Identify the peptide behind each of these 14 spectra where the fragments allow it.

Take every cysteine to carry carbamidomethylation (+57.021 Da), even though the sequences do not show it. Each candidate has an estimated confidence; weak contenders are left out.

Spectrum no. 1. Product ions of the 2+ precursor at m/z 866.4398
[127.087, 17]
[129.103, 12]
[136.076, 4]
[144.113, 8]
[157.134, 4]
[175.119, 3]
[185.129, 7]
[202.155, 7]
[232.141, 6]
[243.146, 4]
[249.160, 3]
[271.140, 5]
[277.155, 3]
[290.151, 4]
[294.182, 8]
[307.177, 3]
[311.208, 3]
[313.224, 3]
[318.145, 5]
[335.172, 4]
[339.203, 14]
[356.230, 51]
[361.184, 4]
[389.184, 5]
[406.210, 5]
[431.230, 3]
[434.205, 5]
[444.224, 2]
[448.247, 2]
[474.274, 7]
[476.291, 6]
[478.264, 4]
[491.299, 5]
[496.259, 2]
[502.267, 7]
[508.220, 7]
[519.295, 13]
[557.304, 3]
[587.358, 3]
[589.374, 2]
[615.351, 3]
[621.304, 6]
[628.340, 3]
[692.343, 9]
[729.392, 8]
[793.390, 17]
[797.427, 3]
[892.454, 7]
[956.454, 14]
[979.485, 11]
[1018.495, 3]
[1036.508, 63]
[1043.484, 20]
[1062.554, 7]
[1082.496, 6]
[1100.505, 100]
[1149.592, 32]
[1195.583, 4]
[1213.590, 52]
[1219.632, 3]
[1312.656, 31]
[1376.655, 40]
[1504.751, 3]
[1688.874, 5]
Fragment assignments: none
Candidates, best first: unknown

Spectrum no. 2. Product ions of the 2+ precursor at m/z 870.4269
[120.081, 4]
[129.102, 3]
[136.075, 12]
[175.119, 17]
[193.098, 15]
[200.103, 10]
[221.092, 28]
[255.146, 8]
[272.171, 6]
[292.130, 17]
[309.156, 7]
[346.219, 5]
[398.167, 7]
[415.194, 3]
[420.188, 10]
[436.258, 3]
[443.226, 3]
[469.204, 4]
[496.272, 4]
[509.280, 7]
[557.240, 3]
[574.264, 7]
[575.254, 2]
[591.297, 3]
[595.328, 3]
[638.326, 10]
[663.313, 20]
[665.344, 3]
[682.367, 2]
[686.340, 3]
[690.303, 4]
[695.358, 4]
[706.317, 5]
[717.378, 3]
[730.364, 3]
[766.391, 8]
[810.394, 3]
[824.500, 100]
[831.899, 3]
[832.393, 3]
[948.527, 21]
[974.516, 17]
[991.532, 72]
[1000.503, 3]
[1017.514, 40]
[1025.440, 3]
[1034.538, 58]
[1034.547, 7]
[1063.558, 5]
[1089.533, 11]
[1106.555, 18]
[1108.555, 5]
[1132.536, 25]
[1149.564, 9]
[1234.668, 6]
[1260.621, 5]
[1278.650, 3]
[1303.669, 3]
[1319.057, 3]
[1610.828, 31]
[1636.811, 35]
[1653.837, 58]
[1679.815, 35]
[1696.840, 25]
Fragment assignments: none
Candidates, best first: none found

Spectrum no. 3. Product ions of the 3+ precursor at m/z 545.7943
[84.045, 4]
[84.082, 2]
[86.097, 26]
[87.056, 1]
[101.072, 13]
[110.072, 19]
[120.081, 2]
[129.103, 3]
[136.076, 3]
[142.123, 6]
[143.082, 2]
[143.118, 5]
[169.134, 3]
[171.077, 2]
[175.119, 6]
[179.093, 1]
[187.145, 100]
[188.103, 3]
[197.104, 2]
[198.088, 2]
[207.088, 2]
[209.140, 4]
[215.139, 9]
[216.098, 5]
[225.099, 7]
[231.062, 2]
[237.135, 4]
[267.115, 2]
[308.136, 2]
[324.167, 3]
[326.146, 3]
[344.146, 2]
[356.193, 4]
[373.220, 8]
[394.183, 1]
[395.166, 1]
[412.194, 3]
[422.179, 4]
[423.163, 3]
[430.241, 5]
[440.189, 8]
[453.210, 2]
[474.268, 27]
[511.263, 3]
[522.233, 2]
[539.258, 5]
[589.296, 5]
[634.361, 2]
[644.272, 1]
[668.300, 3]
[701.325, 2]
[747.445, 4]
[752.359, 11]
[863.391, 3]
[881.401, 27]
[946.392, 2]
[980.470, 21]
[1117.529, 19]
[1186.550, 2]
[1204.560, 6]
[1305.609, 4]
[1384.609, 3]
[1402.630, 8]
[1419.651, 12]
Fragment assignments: none
Candidates, best first: no reliable match

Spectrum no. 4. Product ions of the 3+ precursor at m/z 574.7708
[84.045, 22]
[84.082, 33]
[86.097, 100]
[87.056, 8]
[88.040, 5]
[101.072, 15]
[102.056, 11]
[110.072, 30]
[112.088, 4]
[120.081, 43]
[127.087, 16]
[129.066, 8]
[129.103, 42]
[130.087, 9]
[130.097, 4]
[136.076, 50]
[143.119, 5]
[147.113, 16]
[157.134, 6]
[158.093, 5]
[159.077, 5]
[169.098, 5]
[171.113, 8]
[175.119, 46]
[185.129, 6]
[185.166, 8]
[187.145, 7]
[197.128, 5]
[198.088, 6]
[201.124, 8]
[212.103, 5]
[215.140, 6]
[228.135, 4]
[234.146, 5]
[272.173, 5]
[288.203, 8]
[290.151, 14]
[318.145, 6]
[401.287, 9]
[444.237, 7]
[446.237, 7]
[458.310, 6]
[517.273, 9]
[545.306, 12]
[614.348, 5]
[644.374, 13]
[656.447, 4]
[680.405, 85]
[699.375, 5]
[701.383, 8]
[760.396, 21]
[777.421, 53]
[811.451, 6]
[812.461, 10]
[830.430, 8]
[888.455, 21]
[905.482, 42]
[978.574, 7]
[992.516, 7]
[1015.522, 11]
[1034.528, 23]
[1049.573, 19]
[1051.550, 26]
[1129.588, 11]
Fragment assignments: none
Candidates, best first: unidentified

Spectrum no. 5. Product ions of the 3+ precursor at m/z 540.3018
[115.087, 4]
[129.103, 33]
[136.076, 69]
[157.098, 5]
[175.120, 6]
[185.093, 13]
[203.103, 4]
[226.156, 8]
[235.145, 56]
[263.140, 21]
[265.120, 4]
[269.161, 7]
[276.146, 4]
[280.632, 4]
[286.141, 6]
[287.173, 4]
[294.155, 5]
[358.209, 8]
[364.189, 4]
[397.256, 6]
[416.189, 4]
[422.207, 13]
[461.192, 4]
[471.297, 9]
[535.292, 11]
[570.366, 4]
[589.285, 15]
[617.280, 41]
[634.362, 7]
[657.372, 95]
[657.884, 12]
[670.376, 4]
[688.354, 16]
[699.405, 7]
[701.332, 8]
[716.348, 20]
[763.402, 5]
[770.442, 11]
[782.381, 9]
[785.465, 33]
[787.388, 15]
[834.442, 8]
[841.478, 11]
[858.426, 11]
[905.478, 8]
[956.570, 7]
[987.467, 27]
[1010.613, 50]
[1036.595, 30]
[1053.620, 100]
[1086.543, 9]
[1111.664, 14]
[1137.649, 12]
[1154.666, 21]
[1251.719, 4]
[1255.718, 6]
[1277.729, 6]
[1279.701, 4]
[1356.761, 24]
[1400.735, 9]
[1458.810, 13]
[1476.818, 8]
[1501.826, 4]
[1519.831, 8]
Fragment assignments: none
Candidates, best first: not identified

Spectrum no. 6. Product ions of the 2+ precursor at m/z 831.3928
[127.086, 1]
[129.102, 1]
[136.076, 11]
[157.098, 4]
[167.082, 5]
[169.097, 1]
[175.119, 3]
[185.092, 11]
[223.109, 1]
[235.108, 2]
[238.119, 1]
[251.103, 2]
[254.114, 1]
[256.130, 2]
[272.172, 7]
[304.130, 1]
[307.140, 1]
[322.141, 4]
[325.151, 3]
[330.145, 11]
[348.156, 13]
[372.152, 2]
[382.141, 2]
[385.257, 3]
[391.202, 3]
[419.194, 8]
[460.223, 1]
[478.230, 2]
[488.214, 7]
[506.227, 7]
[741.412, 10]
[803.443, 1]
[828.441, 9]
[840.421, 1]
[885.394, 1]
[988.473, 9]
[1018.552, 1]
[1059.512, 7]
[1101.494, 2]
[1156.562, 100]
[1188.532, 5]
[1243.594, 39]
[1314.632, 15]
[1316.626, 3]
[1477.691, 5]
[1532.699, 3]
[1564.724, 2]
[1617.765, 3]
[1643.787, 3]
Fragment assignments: none
Candidates, best first: none found

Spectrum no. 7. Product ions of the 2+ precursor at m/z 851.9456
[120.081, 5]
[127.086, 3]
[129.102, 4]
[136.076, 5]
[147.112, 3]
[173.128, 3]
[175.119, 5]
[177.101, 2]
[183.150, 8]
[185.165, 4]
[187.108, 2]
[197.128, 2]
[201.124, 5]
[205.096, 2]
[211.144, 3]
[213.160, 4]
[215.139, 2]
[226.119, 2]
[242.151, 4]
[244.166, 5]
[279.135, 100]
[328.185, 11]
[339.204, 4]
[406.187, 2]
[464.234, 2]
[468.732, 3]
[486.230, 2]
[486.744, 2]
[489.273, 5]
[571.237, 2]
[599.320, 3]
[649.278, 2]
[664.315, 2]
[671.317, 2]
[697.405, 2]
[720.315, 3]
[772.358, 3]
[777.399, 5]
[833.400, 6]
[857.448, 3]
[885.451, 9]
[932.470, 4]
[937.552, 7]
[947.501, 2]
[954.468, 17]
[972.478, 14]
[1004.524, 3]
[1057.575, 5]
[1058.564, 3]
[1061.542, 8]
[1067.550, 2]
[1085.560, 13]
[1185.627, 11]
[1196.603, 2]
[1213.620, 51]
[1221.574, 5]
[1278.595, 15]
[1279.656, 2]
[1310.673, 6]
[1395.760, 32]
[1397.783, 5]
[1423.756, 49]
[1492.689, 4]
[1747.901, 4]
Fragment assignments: none
Candidates, best first: no reliable match

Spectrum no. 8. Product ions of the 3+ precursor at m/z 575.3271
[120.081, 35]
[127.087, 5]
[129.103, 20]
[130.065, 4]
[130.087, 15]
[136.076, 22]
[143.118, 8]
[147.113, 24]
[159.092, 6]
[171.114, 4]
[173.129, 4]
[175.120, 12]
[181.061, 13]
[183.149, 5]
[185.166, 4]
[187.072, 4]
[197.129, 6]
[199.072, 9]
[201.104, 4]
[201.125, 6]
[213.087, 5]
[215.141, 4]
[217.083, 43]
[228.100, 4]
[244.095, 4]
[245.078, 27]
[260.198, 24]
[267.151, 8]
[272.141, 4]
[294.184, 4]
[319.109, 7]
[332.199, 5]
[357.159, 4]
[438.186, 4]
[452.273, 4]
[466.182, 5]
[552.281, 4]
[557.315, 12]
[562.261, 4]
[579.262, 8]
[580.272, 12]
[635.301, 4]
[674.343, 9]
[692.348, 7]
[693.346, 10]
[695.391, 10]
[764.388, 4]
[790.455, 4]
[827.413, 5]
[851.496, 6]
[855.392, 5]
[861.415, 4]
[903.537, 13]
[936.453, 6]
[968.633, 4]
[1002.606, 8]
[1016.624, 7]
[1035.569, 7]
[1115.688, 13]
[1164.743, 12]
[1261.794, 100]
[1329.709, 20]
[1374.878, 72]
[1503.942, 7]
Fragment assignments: none
Candidates, best first: no peptide assigned

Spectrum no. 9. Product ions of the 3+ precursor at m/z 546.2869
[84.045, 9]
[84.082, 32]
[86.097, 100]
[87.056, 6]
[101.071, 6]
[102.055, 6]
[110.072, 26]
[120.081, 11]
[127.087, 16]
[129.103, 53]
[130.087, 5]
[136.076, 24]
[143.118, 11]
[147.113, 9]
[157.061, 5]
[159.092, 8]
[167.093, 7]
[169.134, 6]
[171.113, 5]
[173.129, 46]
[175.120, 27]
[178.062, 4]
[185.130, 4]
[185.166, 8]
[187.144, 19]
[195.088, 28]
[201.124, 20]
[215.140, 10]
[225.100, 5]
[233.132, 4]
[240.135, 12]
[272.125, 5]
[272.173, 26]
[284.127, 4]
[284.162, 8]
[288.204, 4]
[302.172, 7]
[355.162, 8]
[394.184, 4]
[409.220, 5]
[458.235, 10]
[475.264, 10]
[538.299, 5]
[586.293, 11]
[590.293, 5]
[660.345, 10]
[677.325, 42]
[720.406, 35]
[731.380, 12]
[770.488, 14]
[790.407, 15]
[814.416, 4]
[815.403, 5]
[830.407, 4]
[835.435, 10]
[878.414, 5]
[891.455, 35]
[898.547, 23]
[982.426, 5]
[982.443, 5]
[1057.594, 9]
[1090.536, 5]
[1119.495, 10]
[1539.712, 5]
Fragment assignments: none
Candidates, best first: no peptide assigned

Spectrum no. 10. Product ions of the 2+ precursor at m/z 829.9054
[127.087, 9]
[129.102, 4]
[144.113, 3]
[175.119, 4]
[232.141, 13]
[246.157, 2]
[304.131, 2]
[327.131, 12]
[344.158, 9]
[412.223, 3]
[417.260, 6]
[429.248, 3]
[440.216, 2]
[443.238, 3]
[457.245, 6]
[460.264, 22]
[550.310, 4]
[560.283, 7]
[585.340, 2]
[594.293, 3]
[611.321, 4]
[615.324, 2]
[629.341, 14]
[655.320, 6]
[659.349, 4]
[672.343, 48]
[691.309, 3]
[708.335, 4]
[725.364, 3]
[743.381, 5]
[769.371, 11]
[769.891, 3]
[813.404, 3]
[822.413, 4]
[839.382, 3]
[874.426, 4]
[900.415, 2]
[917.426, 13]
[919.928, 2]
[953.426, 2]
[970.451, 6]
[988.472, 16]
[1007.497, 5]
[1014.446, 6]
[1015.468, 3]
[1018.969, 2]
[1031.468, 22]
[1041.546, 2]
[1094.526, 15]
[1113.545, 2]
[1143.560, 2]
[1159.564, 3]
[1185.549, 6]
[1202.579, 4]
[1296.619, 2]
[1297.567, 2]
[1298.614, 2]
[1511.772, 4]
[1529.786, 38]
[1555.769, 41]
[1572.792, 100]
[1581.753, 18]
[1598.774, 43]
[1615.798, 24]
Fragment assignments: none
Candidates, best first: none found

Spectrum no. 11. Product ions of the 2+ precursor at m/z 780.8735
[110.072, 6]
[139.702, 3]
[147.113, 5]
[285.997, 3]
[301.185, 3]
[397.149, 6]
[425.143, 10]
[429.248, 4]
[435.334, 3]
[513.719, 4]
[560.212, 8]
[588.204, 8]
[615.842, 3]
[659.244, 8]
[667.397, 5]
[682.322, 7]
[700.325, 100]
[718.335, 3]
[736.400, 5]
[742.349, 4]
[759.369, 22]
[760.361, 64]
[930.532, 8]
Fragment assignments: none
Candidates, best first: unidentified

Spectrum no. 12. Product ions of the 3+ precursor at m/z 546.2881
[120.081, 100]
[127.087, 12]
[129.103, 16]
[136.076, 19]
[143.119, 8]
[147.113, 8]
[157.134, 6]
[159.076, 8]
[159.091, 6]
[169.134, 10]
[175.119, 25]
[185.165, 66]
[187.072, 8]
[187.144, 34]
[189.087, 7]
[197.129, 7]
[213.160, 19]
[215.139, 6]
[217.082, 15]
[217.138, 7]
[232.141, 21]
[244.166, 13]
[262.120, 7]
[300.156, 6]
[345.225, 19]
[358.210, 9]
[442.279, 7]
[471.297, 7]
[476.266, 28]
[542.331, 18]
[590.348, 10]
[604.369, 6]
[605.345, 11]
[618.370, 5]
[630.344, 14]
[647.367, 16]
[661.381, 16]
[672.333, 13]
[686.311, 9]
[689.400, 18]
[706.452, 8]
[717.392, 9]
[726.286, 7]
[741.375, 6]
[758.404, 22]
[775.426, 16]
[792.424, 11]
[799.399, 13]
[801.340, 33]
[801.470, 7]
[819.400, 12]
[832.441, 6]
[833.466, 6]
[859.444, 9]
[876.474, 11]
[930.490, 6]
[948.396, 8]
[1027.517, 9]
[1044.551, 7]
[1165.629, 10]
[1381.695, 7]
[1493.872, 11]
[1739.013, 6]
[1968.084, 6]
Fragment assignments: none
Candidates, best first: unidentified

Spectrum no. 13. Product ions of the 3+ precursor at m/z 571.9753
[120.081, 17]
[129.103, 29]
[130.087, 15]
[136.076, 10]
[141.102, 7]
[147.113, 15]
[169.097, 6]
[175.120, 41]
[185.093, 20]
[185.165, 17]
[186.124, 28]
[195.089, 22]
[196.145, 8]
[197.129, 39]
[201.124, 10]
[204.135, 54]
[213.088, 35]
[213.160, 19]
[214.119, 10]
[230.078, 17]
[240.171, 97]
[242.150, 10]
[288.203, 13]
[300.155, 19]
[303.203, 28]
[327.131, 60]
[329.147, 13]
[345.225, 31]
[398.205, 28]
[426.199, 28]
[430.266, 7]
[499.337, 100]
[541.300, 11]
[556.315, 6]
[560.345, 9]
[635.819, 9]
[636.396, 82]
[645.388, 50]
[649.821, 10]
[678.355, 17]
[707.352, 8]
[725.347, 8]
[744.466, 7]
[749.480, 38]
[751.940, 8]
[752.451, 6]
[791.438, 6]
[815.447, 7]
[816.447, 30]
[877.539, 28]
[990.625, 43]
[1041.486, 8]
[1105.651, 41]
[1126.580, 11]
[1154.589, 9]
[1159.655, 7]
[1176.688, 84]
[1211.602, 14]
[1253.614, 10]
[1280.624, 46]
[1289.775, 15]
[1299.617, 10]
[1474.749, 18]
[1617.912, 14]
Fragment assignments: none
Candidates, best first: unidentified

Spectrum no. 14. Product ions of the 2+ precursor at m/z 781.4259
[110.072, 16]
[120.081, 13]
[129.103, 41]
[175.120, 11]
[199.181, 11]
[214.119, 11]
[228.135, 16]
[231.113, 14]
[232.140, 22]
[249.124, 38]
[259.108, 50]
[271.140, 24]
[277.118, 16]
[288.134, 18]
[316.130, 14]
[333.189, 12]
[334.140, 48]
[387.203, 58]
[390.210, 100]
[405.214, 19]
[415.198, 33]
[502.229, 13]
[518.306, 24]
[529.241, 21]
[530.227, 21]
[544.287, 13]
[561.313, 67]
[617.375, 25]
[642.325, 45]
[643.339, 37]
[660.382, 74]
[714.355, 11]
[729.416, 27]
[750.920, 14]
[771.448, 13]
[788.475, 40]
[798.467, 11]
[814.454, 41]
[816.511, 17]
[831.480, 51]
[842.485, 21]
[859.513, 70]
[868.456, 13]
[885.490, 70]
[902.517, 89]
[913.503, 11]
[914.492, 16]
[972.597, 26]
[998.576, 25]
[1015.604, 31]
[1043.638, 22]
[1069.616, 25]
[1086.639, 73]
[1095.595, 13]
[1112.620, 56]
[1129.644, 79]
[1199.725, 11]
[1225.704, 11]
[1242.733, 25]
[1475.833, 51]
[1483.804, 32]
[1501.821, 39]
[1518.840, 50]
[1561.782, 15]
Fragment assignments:
175.120: y1
228.135: b2
415.198: y4-NH3
529.241: y5-H2O
530.227: y5-NH3
544.287: b5-NH3
561.313: b5
642.325: y6-H2O
885.490: b8-NH3
902.517: b8
998.576: b9-NH3
1015.604: b9
1112.620: b10-H2O
Candidates, best first:
- VQGYIRKGLDEGAR (confidence 45%)

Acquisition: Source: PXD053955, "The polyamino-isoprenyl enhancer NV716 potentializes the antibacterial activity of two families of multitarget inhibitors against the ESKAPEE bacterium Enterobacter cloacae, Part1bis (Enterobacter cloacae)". Taxonomy: Enterobacter cloacae. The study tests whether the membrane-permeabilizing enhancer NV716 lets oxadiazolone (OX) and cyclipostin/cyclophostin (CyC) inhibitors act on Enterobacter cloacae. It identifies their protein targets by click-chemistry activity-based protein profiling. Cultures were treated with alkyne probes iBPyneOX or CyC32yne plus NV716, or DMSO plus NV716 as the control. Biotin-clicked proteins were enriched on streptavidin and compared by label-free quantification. The peptides come from proteins digested with trypsin. The experiment used Q Exactive Plus as its mass spectrometer. Fragment m/z values are singly charged equivalents where a charge could be assigned, and as recorded otherwise.